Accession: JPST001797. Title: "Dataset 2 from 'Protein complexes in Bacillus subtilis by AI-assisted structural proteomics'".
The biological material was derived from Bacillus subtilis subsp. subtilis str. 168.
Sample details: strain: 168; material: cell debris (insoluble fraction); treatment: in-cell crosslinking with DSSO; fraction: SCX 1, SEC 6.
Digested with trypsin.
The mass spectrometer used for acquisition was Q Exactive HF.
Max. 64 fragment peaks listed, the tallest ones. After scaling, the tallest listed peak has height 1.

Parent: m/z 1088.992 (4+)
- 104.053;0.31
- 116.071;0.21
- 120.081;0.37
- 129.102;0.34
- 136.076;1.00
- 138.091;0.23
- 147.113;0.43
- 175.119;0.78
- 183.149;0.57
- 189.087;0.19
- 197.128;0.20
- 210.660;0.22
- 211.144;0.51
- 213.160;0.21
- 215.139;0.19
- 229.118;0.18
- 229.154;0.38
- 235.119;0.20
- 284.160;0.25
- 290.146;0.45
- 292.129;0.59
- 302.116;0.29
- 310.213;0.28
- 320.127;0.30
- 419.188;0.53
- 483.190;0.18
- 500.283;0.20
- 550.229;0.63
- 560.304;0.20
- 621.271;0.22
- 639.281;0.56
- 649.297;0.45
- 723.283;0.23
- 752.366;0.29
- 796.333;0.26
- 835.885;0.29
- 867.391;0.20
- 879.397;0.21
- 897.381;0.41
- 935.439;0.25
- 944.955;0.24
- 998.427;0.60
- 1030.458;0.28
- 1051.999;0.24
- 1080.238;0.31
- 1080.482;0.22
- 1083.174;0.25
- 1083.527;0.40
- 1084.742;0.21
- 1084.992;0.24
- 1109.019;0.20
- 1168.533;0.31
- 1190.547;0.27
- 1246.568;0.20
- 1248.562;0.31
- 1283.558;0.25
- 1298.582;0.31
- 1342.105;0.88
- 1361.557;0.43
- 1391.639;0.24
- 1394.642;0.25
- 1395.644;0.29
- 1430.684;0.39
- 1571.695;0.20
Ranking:
1. TSMYGVLDYSDEPLVSTDYNTNPHSAVIDGLTTM[Oxidation]VMEDR	high, 99%
Modified residues: oxidation on M34
Calculated monoisotopic mass: 4351.9447 Da
Intensity explained: 70%
Bond coverage: 24 of 38
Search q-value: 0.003
Protein match: Glyceraldehyde-3-phosphate dehydrogenase 2 (gapB, O34425)
Measured neutral mass: 4351.939 Da
Order taken from the database: T1-S2, G5-V6, S10-E12, P13-L14, T17-D18, T21-I28, G30-L31
Assigned peaks:
- 104.053;0.31 imm(M)
- 116.071;0.21 ?
- 120.081;0.37 ?
- 129.102;0.34 ?
- 136.076;1.00 imm(Y)
- 138.091;0.23 ?
- 147.113;0.43 ?
- 175.119;0.78 y1
- 183.149;0.57 internal PL-CO
- 189.087;0.19 b2
- 197.128;0.20 internal LT-H2O
- 210.660;0.22 ?
- 211.144;0.51 internal PL
- 213.160;0.21 internal VL
- 215.139;0.19 internal LT
- 229.118;0.18 internal LD
- 229.154;0.38 ?
- 235.119;0.20 internal PH
- 284.160;0.25 ?
- 290.146;0.45 y2
- 292.129;0.59 a3
- 302.116;0.29 b3-H2O
- 310.213;0.28 internal PLV
- 320.127;0.30 b3
- 419.188;0.53 y3
- 483.190;0.18 b4
- 500.283;0.20 ?
- 550.229;0.63 y4
- 560.304;0.20 ?
- 621.271;0.22 b6-H2O
- 639.281;0.56 b6
- 649.297;0.45 y5
- 723.283;0.23 ?
- 752.366;0.29 b7
- 796.333;0.26 y6
- 835.885;0.29 ?
- 867.391;0.20 b8
- 879.397;0.21 ?
- 897.381;0.41 y7
- 935.439;0.25 y17-H2O(2+)
- 944.955;0.24 ?
- 998.427;0.60 y8
- 1030.458;0.28 b9
- 1051.999;0.24 y19(2+)
- 1080.238;0.31 ?
- 1080.482;0.22 ?
- 1083.174;0.25 ?
- 1083.527;0.40 ?
- 1084.742;0.21 parent-NH3(4+)
- 1084.992;0.24 parent-NH3(4+) M+1
- 1109.019;0.20 y20(2+)
- 1168.533;0.31 y10
- 1190.547;0.27 y21(2+)
- 1246.568;0.20 ?
- 1248.562;0.31 ?
- 1283.558;0.25 y11
- 1298.582;0.31 y23(2+)
- 1342.105;0.88 y24(2+)
- 1361.557;0.43 b12
- 1391.639;0.24 y25(2+)
- 1394.642;0.25 ?
- 1395.644;0.29 ?
- 1430.684;0.39 ?
- 1571.695;0.20 b14